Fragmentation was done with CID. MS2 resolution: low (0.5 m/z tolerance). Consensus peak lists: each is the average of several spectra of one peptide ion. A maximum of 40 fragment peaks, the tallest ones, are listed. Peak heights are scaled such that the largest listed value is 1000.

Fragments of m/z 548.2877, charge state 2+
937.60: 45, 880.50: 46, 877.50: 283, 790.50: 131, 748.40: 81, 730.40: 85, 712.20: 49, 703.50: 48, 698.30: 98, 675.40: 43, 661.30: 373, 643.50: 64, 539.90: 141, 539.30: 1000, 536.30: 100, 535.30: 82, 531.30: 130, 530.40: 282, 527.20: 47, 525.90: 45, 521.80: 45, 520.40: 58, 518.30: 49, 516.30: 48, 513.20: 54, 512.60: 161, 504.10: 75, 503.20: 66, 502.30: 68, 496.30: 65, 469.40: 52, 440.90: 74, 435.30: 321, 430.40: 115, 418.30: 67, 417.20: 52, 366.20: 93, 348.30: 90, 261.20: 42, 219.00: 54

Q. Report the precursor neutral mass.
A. Multiplying (m/z − 1.00728) by 2 gives a neutral mass of 1094.561 Da.

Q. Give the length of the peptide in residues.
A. Its length is 10 residues.

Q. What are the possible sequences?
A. AFSELLSSNK
Chance of being right: 0.99

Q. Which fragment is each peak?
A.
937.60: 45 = ?, 880.50: 46 = ?, 877.50: 283 = y8, 790.50: 131 = y7, 748.40: 81 = b7, 730.40: 85 = b7-18, 712.20: 49 = ?, 703.50: 48 = ?, 698.30: 98 = ?, 675.40: 43 = ?, 661.30: 373 = y6, 643.50: 64 = ?, 539.90: 141 = ?, 539.30: 1000 = prec-18^2+, 536.30: 100 = ?, 535.30: 82 = ?, 531.30: 130 = ?, 530.40: 282 = b5-18 or y5-18, 527.20: 47 = ?, 525.90: 45 = ?, 521.80: 45 = ?, 520.40: 58 = a5, 518.30: 49 = ?, 516.30: 48 = ?, 513.20: 54 = ?, 512.60: 161 = ?, 504.10: 75 = ?, 503.20: 66 = ?, 502.30: 68 = ?, 496.30: 65 = ?, 469.40: 52 = ?, 440.90: 74 = ?, 435.30: 321 = y4, 430.40: 115 = y8-18^2+, 418.30: 67 = ?, 417.20: 52 = ?, 366.20: 93 = ?, 348.30: 90 = y3, 261.20: 42 = y2, 219.00: 54 = ?

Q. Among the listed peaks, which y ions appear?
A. y2, y3, y4, y6, y7 and y8.

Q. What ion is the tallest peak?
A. Peak at m/z 539.30, assigned prec-18^2+: the whole peptide after loss of water.

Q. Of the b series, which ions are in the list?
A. b7.